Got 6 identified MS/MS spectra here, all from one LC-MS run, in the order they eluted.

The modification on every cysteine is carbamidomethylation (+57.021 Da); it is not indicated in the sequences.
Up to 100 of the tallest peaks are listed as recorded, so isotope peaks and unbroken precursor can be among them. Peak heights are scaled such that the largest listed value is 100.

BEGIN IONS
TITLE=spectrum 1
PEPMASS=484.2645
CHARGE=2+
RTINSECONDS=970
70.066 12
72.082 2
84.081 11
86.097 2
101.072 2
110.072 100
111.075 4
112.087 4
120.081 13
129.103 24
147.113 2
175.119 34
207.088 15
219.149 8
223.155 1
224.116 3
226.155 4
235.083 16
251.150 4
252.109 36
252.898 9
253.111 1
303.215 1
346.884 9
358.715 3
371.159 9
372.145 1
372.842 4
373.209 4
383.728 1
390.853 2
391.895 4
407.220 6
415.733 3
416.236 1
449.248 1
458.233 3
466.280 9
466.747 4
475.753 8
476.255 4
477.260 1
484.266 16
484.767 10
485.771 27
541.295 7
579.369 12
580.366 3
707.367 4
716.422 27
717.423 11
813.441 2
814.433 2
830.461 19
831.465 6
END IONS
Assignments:
175.119: y1 +R
303.215: y2 +K
466.280: y3 +Y
716.422: y5 +HI
358.715: y5++
830.461: y6 +N
415.733: y6++
252.109: b2 +HN
449.248: y3-NH3
813.441: y6-NH3
407.220: y6-NH3++
235.083: b2-NH3
371.159: b3-H2O
372.145: b3-NH3
224.116: a2
475.753: precursor-NH3++
484.266: precursor++
223.155: internal-HI-CO
251.150: internal-HI
84.081: immonium K-NH3
86.097: immonium L/I
110.072: immonium H
112.087: immonium R-NH3
111.075: immonium H iso1
253.111: b2 iso1
416.236: y6++ iso1
476.255: precursor-NH3++ iso1
484.767: precursor++ iso1
717.423: y5 iso1
831.465: y6 iso1
Possible sequences: {"HNHIYKR": "99%"}
PTMs: none
Molecular formula: C43H66N16O10
Monoisotopic mass: 966.5148 Da
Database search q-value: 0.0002
Neutral mass: 966.514 Da
Stretches of unproven order: H3-I4

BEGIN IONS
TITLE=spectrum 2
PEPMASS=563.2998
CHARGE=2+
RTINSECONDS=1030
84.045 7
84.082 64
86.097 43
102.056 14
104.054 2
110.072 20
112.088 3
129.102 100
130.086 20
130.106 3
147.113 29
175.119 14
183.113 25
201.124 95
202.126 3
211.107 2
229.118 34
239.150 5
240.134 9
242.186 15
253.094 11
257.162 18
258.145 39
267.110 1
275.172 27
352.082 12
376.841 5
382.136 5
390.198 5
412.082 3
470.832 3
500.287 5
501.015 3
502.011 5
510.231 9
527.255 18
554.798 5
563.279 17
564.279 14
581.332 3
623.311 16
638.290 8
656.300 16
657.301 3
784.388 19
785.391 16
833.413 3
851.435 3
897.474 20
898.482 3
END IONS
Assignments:
147.113: y1 +K
275.172: y2 +Q
390.198: y3 +D
527.255: y4 +H
656.300: y5 +E
784.388: y6 +K
897.474: y7 +L
229.118: b2 +EV
851.435: b7
129.102: y1-H2O
130.086: y1-NH3
257.162: y2-H2O
258.145: y2-NH3
510.231: y4-NH3
638.290: y5-H2O
211.107: b2-H2O
581.332: b5-H2O
833.413: b7-H2O
102.056: a1
201.124: a2
242.186: internal-LK
253.094: internal-HD
267.110: internal-EH
382.136: internal-EHD
84.045: immonium E-H2O
84.082: immonium K-NH3
86.097: immonium L/I
110.072: immonium H
130.106: y1-H2O iso1
202.126: a2 iso1
657.301: y5 iso1
785.391: y6 iso1
898.482: y7 iso1
Possible sequences: {"EVLKEHDQK": "99%"}
PTMs: none
Molecular formula: C48H80N14O17
Monoisotopic mass: 1124.5826 Da
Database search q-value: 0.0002
Neutral mass: 1124.585 Da
Stretches of unproven order: E1-V2

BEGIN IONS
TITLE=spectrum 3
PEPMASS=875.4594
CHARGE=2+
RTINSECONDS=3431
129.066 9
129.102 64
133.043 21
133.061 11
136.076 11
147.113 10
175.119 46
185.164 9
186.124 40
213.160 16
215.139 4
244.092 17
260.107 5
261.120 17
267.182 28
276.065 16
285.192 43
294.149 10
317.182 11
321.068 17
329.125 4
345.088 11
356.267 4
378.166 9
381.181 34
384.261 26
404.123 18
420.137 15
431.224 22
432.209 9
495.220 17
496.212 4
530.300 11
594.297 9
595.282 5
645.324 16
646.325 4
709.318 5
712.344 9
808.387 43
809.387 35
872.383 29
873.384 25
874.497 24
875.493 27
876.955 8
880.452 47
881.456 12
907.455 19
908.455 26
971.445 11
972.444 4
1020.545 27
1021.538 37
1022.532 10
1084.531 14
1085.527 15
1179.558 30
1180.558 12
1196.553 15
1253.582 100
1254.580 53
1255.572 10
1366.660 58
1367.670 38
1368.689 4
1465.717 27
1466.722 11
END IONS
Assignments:
175.119: y1 +R
880.452: y8
1196.553: y11 +SND
1253.582: y12 +G
1366.660: y13 +I
1465.717: y14 +V
186.124: b2 +GK
285.192: b3 +V
384.261: b4 +V
267.182: b3-H2O
356.267: a4
881.456: y8 iso1
1254.580: y12 iso1
1367.670: y13 iso1
1466.722: y14 iso1
Possible sequences: {"GKVVIGSNDGSVSFLDR": "90%"}
PTMs: none
Molecular formula: C75H124N22O26
Monoisotopic mass: 1748.9057 Da
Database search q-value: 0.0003
Neutral mass: 1748.904 Da
Stretches of unproven order: G1-K2, S7-D9, G10-D16
Looks chimeric with: GADCCVLVYDVNSM[Oxidation]K/2 at m/z 873.88, with b2 129.066, y1 147.113, b3 244.092, y2 294.149, y3 381.181, b4 404.123, y4 495.220, y6 709.318, y7 872.383, y8 971.445, y9 1084.531

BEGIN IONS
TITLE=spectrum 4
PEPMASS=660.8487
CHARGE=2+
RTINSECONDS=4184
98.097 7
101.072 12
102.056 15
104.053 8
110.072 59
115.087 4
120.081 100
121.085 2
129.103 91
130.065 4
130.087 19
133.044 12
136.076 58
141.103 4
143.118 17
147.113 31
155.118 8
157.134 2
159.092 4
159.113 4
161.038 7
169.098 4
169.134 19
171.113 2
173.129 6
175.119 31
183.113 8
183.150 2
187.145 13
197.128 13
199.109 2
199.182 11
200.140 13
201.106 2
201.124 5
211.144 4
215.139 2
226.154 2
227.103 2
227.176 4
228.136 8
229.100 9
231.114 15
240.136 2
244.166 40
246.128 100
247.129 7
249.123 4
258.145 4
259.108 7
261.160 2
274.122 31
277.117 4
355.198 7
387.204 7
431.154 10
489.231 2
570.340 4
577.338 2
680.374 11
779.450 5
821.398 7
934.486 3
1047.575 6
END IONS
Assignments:
147.113: y1 +K
244.166: y2 +P
821.398: y7
934.486: y8 +L
1047.575: y9 +L
274.122: b2 +CI
387.204: b3 +L
129.103: y1-H2O
130.087: y1-NH3
226.154: y2-H2O
355.198: y3-H2O
133.044: a1
246.128: a2
187.145: internal-LT-CO
197.128: internal-LT-H2O
199.109: internal-EP-CO
199.182: internal-IL-CO
215.139: internal-LT
227.103: internal-EP
227.176: internal-IL
249.123: internal-EF-CO
259.108: internal-EF-H2O
277.117: internal-EF
102.056: immonium E
120.081: immonium F
121.085: immonium F iso1
247.129: a2 iso1
Possible sequences: {"CILLTAEFEPK": "99%"}
PTMs: only the fixed ones
Molecular formula: C60H97N13O18S
Monoisotopic mass: 1319.6795 Da
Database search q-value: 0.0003
Neutral mass: 1319.683 Da
Stretches of unproven order: C1-I2, T5-E9

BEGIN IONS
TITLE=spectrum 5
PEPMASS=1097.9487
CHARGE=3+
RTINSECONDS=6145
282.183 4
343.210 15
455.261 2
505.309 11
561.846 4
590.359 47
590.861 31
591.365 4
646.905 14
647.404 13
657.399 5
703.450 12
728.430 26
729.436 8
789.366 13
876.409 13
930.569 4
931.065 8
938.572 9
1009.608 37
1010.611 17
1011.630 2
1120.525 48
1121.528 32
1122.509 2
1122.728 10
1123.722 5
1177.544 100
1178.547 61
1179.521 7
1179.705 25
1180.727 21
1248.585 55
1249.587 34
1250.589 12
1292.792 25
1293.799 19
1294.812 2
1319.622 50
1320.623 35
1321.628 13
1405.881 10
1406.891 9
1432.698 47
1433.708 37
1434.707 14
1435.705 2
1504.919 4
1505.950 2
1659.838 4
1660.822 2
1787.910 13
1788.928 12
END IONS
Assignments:
343.210: y3 +PAR
789.366: y8
876.409: y9 +S
1120.525: y11 +PF
1177.544: y12 +G
1248.585: y13 +A
1319.622: y14 +A
1432.698: y15 +L
1659.838: y17 +NI
1787.910: y19 +GA
657.399: b7
728.430: b8 +A
938.572: b10 +PL
1009.608: b11 +A
505.309: b11++
561.846: b12++ +I
1179.705: b13 +G
590.359: b13++
1292.792: b14 +L
646.905: b14++
1405.881: b15 +I
703.450: b15++
1504.919: b16 +V
930.569: b20++
282.183: internal-IAP
590.861: b13++ iso1
591.365: b13++ iso2
647.404: b14++ iso1
729.436: b8 iso1
931.065: b20++ iso1
1010.611: b11 iso1
1121.528: y11 iso1
1178.547: y12 iso1
1249.587: y13 iso1
1250.589: y13 iso2
1293.799: b14 iso1
1294.812: b14 iso2
1320.623: y14 iso1
1321.628: y14 iso2
1406.891: b15 iso1
1433.708: y15 iso1
1434.707: y15 iso2
1435.705: y15 iso3
1788.928: y19 iso1
Possible sequences: {"KGSLGTIAPLAIGLIVGANILAAGPFSGGSMNPAR": "99%"}
PTMs: none
Molecular formula: C147H247N41O42S
Monoisotopic mass: 3290.8173 Da
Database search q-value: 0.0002
Neutral mass: 3290.824 Da
Stretches of unproven order: K1-I7, P9-L10, G17-A18, N19-I20, P25-F26, G28-N32, P33-R35

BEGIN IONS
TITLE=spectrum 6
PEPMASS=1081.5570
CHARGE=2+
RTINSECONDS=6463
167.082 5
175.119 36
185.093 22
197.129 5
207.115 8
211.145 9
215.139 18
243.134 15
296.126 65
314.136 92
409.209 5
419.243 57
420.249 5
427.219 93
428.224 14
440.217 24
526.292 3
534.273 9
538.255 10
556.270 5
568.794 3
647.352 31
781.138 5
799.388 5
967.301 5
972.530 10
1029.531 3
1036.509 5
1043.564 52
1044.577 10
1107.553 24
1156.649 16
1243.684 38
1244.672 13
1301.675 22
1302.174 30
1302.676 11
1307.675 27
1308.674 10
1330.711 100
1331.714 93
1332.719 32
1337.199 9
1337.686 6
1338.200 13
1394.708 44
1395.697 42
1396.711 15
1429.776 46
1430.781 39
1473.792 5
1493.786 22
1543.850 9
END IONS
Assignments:
175.119: y1 +R
419.243: y3 +MI
534.273: y4 +D
647.352: y5 +L
1036.509: y8 +M[Oxidation]EI
1107.553: y9 +A
1307.675: y11 +SL
1394.708: y12 +S
1493.786: y13 +V
243.134: b2 +EL
427.219: b4 +PS
556.270: b5 +E
1043.564: y9-CH4SO
1156.649: y10-CH4SO
1330.711: y12-CH4SO
1429.776: y13-CH4SO
409.209: b4-H2O
538.255: b5-H2O
215.139: a2
167.082: internal-PS-H2O
185.093: internal-PS
211.145: internal-LP
296.126: internal-PSE-H2O
314.136: internal-PSE
526.292: internal-PSELV
420.249: y3 iso1
428.224: b4 iso1
1308.674: y11 iso1
1331.714: y12-CH4SO iso1
1332.719: y12-CH4SO iso2
1430.781: y13-CH4SO iso1
Possible sequences: {"ELPSELVSSLAM[Oxidation]EILDMIR": "99%"}
PTMs: oxidation on M12
Molecular formula: C93H160N22O32S2
Monoisotopic mass: 2161.1010 Da
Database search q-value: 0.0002
Neutral mass: 2161.099 Da
Stretches of unproven order: E1-L2, P3-S4, S9-L10, M12-I14, M17-I18

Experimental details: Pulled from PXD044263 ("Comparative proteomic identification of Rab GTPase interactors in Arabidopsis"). This sample is of Arabidopsis thaliana origin. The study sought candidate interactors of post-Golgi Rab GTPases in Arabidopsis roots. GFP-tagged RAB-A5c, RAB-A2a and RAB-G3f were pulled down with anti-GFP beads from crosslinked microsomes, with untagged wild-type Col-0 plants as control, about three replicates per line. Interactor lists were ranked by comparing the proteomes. Sample conditions: strain: Col-0; material: roots; treatment: naphthyl acetic acid; dose: 5 µM; time: 3 days after treatment (17 days growth); medium: 0.3x Murashige and Skoog, 1% sucrose, liquid; extract: anti-GFP co-immunoprecipitation of crosslinked microsomes. Proteolysis: trypsin. Instrument | Q Exactive.